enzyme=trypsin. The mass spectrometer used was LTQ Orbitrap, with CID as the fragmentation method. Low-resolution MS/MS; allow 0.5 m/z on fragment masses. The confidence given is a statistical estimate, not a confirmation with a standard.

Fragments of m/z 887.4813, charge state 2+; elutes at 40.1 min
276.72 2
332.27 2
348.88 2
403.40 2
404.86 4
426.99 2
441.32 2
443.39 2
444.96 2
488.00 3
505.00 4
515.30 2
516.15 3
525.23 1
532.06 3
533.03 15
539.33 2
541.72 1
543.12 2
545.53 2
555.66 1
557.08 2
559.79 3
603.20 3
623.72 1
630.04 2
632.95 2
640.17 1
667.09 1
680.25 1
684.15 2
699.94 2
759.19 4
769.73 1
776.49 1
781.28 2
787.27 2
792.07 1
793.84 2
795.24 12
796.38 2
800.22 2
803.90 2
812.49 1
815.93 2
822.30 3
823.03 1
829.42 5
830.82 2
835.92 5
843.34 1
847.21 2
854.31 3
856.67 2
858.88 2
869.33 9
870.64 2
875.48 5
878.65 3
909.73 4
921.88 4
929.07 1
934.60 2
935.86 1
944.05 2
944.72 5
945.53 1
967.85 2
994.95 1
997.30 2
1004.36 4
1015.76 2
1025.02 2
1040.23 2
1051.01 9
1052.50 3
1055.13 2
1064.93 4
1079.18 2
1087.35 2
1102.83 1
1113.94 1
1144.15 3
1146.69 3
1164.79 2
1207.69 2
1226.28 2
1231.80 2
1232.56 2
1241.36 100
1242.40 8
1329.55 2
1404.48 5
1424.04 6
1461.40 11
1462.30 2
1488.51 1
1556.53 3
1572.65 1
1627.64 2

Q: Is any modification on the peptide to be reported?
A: None to report.

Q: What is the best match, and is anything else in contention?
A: LAQGYPEADILASINAK
Match confidence: firm

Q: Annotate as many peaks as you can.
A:
y12: 1241.36
b5: 533.03
y15++: 795.24
y14: 1461.40
y8: 829.42
y13: 1404.48
b7: 759.19
a5: 505.00
b5-NH3: 516.15
y5: 532.06
y6: 603.20
b15: 1556.53
y4: 444.96
b6: 630.04
y14 isotope: 1462.30
b10-H2O: 1040.23
b16: 1627.64

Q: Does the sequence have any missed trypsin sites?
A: It has none.